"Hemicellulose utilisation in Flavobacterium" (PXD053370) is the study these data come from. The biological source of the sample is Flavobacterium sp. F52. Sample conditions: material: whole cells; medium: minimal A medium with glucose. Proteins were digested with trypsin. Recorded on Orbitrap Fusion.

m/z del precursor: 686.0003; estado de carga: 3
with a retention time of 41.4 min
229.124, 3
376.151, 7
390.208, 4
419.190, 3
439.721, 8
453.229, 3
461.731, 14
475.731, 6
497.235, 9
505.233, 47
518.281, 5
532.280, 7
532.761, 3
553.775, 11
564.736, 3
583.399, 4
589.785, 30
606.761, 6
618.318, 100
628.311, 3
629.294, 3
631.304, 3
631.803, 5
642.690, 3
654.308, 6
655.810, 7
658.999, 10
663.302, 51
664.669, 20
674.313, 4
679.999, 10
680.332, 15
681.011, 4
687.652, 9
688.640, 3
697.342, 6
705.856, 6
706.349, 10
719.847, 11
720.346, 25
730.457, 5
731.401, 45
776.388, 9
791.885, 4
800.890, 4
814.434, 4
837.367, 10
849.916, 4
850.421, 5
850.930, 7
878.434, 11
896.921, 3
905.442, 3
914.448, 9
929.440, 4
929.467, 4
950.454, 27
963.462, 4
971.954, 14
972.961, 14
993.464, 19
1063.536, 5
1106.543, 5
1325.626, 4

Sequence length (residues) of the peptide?
The peptide has 17 residues.

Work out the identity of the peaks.
ion	m/z
internal LDM[Oxidation]	376.15
y(3)	390.21
b(7)^2	419.19
y(7)^2	439.72
b(8)^2	475.73
y(8)^2	497.24
y(4)	505.23
y(9)^2	553.78
b(10)^2	589.79
y(5)	618.32
b(11)^2	663.30
p-CH4SO^3	664.67
p-H2O^3	680.00
p-NH3^3	680.33
b(12)^2	719.85
y(6)	731.40
b(13)^2	776.39
y(13)-NH3^2	791.89
y(7)-CH4SO	814.43
b(7)	837.37
y(14)^2	849.92
y(14)^2 isotope	850.42
y(14)^2 2nd isotope	850.93
y(7)	878.43
y(15)-H2O^2	905.44
y(15)^2	914.45
y(8)-CH4SO	929.47
b(8)	950.45
y(16)^2	971.95
y(8)	993.46
b(9)	1063.54
y(9)	1106.54

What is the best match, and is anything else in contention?
LDEVDHQILDM[Oxidation]LIDNTR
Probability correct: 0.99
Alternative assignments: none in contention

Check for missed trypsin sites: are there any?
No, none.

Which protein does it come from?
Transcriptional regulator (BWK62_10080, A0A246G9M4, Flavobacterium columnare), residues 6 to 22; the same sequence is also encoded elsewhere (other genes: 2).

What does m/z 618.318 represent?
The signal at m/z 618.318 is annotated y(5): the last 5 residues (IDNTR), charge 1+.